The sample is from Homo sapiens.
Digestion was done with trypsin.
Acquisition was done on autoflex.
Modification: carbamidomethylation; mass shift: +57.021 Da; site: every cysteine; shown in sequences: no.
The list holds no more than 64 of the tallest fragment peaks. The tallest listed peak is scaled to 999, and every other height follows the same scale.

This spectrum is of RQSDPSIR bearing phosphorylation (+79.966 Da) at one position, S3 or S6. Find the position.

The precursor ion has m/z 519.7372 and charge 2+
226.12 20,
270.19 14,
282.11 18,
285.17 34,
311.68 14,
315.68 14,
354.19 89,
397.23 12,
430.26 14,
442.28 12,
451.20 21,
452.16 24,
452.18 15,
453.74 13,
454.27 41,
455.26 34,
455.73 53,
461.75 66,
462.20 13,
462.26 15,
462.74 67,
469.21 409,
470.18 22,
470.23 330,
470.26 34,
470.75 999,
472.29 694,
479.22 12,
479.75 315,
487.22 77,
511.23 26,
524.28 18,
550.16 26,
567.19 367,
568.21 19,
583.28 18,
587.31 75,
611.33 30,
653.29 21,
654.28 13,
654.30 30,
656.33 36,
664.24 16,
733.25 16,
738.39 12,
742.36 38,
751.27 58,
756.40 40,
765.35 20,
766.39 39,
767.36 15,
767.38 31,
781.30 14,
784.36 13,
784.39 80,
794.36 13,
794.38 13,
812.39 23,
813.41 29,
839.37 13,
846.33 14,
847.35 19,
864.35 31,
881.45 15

When tested against y4 at 472.29, b4 at 567.19 and y5 at 587.31, the placement at S3 holds and the placement at S6 does not. The modification is assigned to S3: RQS(+79.97)DPSIR.

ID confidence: firm
Fragment matches: 470.75 -> prec-H3PO4++, 472.29 -> y4, 469.21 -> b4-H3PO4, 567.19 -> b4, 354.19 -> b3-H3PO4, 784.39 -> y7-H3PO4, 587.31 -> y5, 751.27 -> b6, 454.27 -> y4-H2O, 766.39 -> b7-H3PO4, 656.33 -> y6-H3PO4, 455.26 -> y4-NH3, 285.17 -> b2, 864.35 -> b7, 511.23 -> prec-NH3++, 550.16 -> b4-NH3, 452.16 -> b3, 653.29 -> b6-H3PO4, 664.24 -> b5, 733.25 -> b6-H2O, 270.19 -> y2-H2O, 846.33 -> b7-H2O